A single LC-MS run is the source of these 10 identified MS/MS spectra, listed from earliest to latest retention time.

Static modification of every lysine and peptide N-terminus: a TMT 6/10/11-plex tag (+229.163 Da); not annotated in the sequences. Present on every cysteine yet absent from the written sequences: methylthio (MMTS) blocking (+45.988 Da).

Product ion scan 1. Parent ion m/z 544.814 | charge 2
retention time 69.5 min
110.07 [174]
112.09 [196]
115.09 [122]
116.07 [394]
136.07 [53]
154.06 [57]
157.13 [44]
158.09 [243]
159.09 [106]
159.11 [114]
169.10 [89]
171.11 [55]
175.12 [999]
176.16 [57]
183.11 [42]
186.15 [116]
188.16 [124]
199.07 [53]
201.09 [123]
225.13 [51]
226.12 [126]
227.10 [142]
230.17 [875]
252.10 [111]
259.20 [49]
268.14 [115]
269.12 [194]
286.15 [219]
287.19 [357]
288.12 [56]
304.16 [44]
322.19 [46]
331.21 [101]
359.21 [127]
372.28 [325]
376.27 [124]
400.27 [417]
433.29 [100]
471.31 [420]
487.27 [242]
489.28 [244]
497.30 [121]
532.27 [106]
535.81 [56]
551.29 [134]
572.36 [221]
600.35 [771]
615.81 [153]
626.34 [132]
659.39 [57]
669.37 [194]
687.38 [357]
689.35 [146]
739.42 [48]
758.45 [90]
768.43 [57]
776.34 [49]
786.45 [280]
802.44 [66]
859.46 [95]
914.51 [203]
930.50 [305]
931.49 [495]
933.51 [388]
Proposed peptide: GLAESVQR, 0.99
Modified residues: only the fixed ones | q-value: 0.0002 | Measured neutral mass: 1087.613 Da
Identified fragments:
| m/z | ion |
|---|---|
| 112.09 | R-NH3 immonium |
| 158.09 | y1-NH3 |
| 175.12 | y1 |
| 201.09 | int. AE |
| 230.17 | cleaved tag |
| 259.20 | a1 |
| 286.15 | y2-NH3 |
| 287.19 | b1 |
| 288.12 | int. AES |
| 372.28 | a2 |
| 400.27 | b2 |
| 471.31 | b3 |
| 489.28 | y4 |
| 535.81 | parent-H2O^2 |
| 572.36 | a4 |
| 600.35 | b4 |
| 659.39 | a5 |
| 669.37 | b5-H2O |
| 687.38 | b5 |
| 689.35 | y6 |
| 758.45 | a6 |
| 768.43 | b6-H2O |
| 786.45 | b6 |
| 802.44 | y7 |
| 914.51 | b7 |

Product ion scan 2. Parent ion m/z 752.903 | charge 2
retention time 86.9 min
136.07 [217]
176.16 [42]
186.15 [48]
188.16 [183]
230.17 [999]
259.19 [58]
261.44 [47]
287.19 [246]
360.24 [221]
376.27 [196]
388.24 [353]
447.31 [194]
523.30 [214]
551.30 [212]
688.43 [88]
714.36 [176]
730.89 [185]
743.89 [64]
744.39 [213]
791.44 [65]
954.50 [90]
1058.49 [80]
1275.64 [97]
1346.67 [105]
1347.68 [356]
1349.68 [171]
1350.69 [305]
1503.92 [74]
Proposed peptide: GTYYTNEAK, 0.99
Modified residues: only the fixed ones | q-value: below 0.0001 | Protein: Glycophorin-C (Gypc, Q6XFR6) | Measured neutral mass: 1503.791 Da
Identified fragments:
| m/z | ion |
|---|---|
| 136.07 | Y immonium |
| 230.17 | cleaved tag |
| 259.19 | a1 |
| 287.19 | b1 |
| 360.24 | a2 |
| 376.27 | y1 |
| 388.24 | b2 |
| 447.31 | y2 |
| 523.30 | a3 |
| 551.30 | b3 |
| 714.36 | b4 |
| 743.89 | parent-H2O^2 |
| 744.39 | parent-NH3^2 |
| 791.44 | y5 |
| 954.50 | y6 |
| 1058.49 | b7 |

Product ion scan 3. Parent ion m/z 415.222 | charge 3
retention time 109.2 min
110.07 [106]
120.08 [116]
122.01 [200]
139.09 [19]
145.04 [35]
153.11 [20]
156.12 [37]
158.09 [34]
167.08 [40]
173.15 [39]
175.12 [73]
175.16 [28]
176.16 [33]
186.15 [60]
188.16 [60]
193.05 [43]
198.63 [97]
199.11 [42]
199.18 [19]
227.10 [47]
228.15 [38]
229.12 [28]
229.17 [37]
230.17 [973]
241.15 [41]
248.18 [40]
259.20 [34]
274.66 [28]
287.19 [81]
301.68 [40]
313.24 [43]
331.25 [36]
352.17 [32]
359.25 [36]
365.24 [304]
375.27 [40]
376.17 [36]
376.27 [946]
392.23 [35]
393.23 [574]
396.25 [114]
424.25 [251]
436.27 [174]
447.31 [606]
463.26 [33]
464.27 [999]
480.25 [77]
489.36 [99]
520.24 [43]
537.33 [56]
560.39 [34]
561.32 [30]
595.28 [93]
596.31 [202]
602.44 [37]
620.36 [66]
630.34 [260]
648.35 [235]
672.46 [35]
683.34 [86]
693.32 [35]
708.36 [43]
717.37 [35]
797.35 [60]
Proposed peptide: YAPSCAK, 0.99
Modified residues: only the fixed ones | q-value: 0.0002 | Protein: PDZ and LIM domain protein 7 (Pdlim7, Q9Z1Z9) | Measured neutral mass: 1242.644 Da
Identified fragments:
| m/z | ion |
|---|---|
| 230.17 | cleaved tag |
| 359.25 | y1-NH3 |
| 365.24 | a1 |
| 376.27 | y1 |
| 393.23 | b1 |
| 436.27 | a2 |
| 447.31 | y2 |
| 464.27 | b2 |
| 561.32 | b3 |
| 596.31 | y3 |
| 620.36 | a4 |
| 630.34 | b4-H2O |
| 648.35 | b4 |
| 683.34 | y4 |
| 797.35 | b5 |
Probably co-isolated: GHLLDSFAR, charge 3, m/z 415.57; its peaks: y1 175.12, b2 424.25, y4 480.25, b3 537.33, y5 595.28, y6 708.36

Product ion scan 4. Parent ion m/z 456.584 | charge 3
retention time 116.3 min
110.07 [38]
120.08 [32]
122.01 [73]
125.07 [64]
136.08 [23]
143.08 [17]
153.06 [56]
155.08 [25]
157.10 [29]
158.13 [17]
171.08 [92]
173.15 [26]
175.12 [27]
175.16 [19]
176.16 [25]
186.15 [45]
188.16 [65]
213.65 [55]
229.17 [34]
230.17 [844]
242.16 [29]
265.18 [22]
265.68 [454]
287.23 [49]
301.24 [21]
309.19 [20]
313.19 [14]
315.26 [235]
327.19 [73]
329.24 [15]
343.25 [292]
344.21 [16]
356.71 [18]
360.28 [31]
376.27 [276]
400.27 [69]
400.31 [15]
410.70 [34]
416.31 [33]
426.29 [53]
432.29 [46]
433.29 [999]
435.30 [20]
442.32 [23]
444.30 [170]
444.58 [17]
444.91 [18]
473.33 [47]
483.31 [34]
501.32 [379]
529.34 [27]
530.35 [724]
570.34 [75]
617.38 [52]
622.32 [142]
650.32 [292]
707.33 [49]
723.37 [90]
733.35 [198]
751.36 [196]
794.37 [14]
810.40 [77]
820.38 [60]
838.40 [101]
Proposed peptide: ITGCTSPGK, 0.99
Modified residues: only the fixed ones | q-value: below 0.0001 | Measured neutral mass: 1366.730 Da
Identified fragments:
| m/z | ion |
|---|---|
| 155.08 | int. PG |
| 230.17 | cleaved tag |
| 265.68 | y3^2 |
| 309.19 | y4^2 |
| 315.26 | a1 |
| 343.25 | b1 |
| 376.27 | y1 |
| 416.31 | a2 |
| 426.29 | b2-H2O |
| 433.29 | y2 |
| 444.30 | b2 |
| 473.33 | a3 |
| 483.31 | b3-H2O |
| 501.32 | b3 |
| 530.35 | y3 |
| 617.38 | y4 |
| 622.32 | a4 |
| 650.32 | b4 |
| 723.37 | a5 |
| 733.35 | b5-H2O |
| 751.36 | b5 |
| 810.40 | a6 |
| 820.38 | b6-H2O |
| 838.40 | b6 |

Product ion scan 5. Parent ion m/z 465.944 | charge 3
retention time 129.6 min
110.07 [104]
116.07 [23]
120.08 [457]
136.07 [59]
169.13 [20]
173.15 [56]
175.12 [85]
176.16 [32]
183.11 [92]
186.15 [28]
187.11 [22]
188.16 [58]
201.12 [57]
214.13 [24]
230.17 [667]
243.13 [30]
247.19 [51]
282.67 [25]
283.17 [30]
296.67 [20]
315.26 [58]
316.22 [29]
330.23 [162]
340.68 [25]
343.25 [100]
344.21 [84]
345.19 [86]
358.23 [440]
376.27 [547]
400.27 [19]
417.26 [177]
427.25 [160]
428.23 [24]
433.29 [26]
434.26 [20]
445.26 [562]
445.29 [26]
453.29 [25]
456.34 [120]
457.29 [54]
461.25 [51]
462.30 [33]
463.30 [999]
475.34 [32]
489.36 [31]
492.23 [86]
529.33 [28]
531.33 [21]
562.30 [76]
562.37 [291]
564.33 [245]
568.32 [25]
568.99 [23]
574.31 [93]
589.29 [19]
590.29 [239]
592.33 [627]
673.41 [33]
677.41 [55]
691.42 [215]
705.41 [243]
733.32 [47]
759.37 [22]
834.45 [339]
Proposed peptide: QSFIEVSK, 0.99
Modified residues: only the fixed ones | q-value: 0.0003 | Protein: Ras-related protein R-Ras (Rras, D3Z8L7) | Measured neutral mass: 1394.810 Da
Identified fragments:
| m/z | ion |
|---|---|
| 120.08 | F immonium |
| 187.11 | int. VS |
| 230.17 | cleaved tag |
| 243.13 | int. IE |
| 330.23 | a1 |
| 358.23 | b1 |
| 376.27 | y1 |
| 417.26 | a2 |
| 427.25 | b2-H2O |
| 428.23 | b2-NH3 |
| 445.26 | b2 |
| 445.29 | y2-H2O |
| 463.30 | y2 |
| 562.37 | y3 |
| 564.33 | a3 |
| 574.31 | b3-H2O |
| 592.33 | b3 |
| 673.41 | y4-H2O |
| 677.41 | a4 |
| 691.42 | y4 |
| 705.41 | b4 |
| 834.45 | b5 |

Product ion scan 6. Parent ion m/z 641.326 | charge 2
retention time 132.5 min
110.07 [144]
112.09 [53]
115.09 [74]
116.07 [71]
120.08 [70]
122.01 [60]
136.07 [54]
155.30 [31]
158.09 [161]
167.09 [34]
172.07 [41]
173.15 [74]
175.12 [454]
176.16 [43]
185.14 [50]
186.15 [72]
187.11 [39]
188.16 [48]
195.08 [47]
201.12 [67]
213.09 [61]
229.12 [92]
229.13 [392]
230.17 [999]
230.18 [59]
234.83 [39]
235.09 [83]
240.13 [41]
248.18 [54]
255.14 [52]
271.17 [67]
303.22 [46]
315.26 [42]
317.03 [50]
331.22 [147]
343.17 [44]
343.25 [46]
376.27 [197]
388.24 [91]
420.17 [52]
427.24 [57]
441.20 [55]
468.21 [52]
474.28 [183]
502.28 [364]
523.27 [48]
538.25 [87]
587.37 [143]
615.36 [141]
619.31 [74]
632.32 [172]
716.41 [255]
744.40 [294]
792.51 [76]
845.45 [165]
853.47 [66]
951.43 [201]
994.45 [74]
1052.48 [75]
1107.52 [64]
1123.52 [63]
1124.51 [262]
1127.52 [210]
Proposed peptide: TGNLETCLR, 0.99
Modified residues: only the fixed ones | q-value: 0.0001 | Measured neutral mass: 1280.637 Da
Identified fragments:
| m/z | ion |
|---|---|
| 112.09 | R-NH3 immonium |
| 158.09 | y1-NH3 |
| 175.12 | y1 |
| 230.17 | cleaved tag |
| 271.17 | y2-NH3 |
| 303.22 | a1 |
| 331.22 | b1 |
| 388.24 | b2 |
| 420.17 | y3-NH3 |
| 474.28 | a3 |
| 502.28 | b3 |
| 538.25 | y4 |
| 587.37 | a4 |
| 615.36 | b4 |
| 632.32 | parent-H2O^2 |
| 716.41 | a5 |
| 744.40 | b5 |
| 845.45 | b6 |
| 951.43 | y8 |
| 994.45 | b7 |

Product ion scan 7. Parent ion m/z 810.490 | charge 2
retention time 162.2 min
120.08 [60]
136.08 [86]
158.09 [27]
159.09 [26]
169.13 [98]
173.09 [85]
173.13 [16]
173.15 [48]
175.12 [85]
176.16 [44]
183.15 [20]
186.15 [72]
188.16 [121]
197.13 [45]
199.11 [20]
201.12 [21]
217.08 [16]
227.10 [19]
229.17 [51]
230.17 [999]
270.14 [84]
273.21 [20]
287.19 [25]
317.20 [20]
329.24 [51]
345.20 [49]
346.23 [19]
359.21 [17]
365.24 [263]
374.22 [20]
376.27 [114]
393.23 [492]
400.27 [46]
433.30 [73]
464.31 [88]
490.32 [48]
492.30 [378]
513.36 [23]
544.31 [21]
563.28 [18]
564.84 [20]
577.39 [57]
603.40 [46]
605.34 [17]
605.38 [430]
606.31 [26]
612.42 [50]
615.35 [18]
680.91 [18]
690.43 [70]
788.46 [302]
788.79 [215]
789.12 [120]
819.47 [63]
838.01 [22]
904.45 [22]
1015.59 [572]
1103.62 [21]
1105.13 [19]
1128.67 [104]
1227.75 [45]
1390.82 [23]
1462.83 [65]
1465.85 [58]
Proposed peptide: YVIPVESGLGK, 0.99
Modified residues: only the fixed ones | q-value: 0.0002 | Protein: Apoptotic protease-activating factor 1 (Apaf1, Q9EPV5) | Measured neutral mass: 1618.965 Da
Identified fragments:
| m/z | ion |
|---|---|
| 136.08 | Y immonium |
| 169.13 | int. PV-CO |
| 197.13 | int. PV |
| 217.08 | int. ES |
| 230.17 | cleaved tag |
| 365.24 | a1 |
| 376.27 | y1 |
| 393.23 | b1 |
| 433.30 | y2 |
| 464.31 | a2 |
| 492.30 | b2 |
| 564.84 | y9^2 |
| 577.39 | a3 |
| 603.40 | y4 |
| 605.38 | b3 |
| 690.43 | y5 |
| 819.47 | y6 |
| 1015.59 | y8 |
| 1128.67 | y9 |
| 1227.75 | y10 |

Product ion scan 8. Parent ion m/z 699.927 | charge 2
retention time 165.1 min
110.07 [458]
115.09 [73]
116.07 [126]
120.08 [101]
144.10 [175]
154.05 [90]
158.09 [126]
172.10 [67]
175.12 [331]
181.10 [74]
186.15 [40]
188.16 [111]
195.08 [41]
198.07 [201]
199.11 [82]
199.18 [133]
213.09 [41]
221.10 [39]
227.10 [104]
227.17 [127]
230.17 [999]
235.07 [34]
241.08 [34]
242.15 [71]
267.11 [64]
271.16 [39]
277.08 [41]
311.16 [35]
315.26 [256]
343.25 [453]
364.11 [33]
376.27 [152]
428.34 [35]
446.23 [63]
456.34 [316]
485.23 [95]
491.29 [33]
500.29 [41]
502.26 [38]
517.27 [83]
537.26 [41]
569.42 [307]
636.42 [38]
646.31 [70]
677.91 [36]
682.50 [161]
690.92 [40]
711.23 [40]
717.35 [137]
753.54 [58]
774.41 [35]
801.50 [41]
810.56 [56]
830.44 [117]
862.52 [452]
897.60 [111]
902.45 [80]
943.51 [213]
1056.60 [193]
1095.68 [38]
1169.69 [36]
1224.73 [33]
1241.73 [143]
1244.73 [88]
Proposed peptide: LLLLAGSPTER, 0.99
Modified residues: only the fixed ones | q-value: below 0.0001 | Protein: Rho GTPase-activating protein 29 (Arhgap29, Q5PQJ5) | Measured neutral mass: 1397.839 Da
Identified fragments:
| m/z | ion |
|---|---|
| 158.09 | y1-NH3 |
| 175.12 | y1 |
| 230.17 | cleaved tag |
| 242.15 | int. LAG |
| 315.26 | a1 |
| 343.25 | b1 |
| 428.34 | a2 |
| 456.34 | b2 |
| 485.23 | y4-NH3 |
| 502.26 | y4 |
| 569.42 | b3 |
| 646.31 | y6 |
| 682.50 | b4 |
| 690.92 | parent-H2O^2 |
| 717.35 | y7 |
| 753.54 | b5 |
| 810.56 | b6 |
| 830.44 | y8 |
| 897.60 | b7 |
| 943.51 | y9 |
| 1056.60 | y10 |
| 1095.68 | b9 |
| 1224.73 | b10 |

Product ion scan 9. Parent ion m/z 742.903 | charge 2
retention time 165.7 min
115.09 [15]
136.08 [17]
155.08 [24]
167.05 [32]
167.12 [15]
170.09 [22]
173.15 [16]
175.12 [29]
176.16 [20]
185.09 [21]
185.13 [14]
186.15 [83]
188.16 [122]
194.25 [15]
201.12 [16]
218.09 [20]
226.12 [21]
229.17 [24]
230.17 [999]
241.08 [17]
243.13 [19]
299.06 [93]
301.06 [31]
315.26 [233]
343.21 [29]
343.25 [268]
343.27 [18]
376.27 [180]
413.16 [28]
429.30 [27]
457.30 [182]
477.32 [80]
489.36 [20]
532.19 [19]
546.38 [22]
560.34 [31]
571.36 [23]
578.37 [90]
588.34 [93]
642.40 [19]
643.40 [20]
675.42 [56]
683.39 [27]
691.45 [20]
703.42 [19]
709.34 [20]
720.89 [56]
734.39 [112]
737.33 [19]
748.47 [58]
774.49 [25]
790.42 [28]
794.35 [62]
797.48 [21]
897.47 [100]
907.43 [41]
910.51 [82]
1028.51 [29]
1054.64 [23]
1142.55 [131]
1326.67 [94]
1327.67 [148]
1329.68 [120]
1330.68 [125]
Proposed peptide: INMCGLTTK, 0.99
Modified residues: only the fixed ones | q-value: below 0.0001 | Measured neutral mass: 1483.791 Da
Identified fragments:
| m/z | ion |
|---|---|
| 230.17 | cleaved tag |
| 315.26 | a1 |
| 343.25 | b1 |
| 376.27 | y1 |
| 429.30 | a2 |
| 457.30 | b2 |
| 477.32 | y2 |
| 560.34 | a3 |
| 578.37 | y3 |
| 588.34 | b3 |
| 691.45 | y4 |
| 709.34 | a4 |
| 734.39 | parent-NH3^2 |
| 737.33 | b4 |
| 748.47 | y5 |
| 794.35 | b5 |
| 897.47 | y6 |
| 907.43 | b6 |
| 1028.51 | y7 |
| 1142.55 | y8 |

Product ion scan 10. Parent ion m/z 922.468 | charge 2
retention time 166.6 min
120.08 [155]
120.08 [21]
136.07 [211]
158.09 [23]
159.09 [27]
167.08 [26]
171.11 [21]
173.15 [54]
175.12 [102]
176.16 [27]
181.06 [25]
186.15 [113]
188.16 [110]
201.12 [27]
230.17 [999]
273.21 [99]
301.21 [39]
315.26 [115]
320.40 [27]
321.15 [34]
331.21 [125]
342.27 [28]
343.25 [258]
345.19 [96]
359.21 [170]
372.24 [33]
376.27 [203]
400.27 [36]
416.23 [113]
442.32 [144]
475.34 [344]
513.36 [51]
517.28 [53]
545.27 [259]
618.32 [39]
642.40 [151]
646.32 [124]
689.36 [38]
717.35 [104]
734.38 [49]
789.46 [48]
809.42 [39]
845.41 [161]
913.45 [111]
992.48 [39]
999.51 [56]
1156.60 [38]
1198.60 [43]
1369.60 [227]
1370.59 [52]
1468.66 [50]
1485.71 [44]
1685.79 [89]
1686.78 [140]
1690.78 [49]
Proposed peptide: EGETAQFLCDVK, 0.99
Modified residues: only the fixed ones | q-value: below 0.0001 | Protein: AH receptor-interacting protein (Aip, Q5FWY5) | Measured neutral mass: 1842.921 Da
Identified fragments:
| m/z | ion |
|---|---|
| 120.08 | F immonium |
| 230.17 | cleaved tag |
| 331.21 | a1 |
| 359.21 | b1 |
| 376.27 | y1 |
| 416.23 | b2 |
| 475.34 | y2 |
| 517.28 | a3 |
| 545.27 | b3 |
| 618.32 | a4 |
| 646.32 | b4 |
| 689.36 | a5 |
| 717.35 | b5 |
| 845.41 | b6 |
| 913.45 | parent-H2O^2 |
| 992.48 | b7 |
| 999.51 | y6 |
| 1198.60 | y8 |
| 1369.60 | b10 |
| 1468.66 | b11 |
| 1485.71 | y11 |

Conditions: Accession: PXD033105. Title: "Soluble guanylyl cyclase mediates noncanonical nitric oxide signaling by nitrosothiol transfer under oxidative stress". Organisms in this study: Mus musculus and Rattus norvegicus. Protease used: trypsin. Data acquired on Q Exactive HF.